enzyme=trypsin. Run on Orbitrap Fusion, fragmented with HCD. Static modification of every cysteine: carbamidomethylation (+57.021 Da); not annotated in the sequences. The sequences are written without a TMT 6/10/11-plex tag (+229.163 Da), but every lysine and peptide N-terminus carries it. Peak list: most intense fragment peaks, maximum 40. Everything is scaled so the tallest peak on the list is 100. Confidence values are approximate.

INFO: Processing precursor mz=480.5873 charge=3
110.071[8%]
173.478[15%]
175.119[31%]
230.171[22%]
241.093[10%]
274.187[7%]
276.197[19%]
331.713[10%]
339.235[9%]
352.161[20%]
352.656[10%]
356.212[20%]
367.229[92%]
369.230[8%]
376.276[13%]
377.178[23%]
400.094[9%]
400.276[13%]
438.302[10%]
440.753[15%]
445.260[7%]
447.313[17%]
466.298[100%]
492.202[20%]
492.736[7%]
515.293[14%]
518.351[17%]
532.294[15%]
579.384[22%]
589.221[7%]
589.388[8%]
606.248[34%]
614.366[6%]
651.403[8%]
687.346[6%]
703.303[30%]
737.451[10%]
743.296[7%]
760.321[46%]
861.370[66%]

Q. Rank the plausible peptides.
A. HVITGPNDSDR (confidence 99%)

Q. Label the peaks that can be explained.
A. 175.119 is y1, 377.178 is y3, 492.202 is y4, 606.248 is y5, 703.303 is y6, 760.321 is y7, 861.370 is y8, 367.229 is b1, 466.298 is b2, 579.384 is b3, 737.451 is b5, 369.230 is b5^2, 532.294 is b8^2, 589.221 is y5-17, 743.296 is y7-17, 331.713 is b4-18^2, 339.235 is a1, 438.302 is a2, 110.071 is immonium H, 230.171 is cleaved tag

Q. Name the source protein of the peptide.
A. MIR domain-containing protein (CHLRE_16g665450v5, A0A2K3CTW4), residues 1395 to 1405.

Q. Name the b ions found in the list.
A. b1, b2, b3, b5 and b8.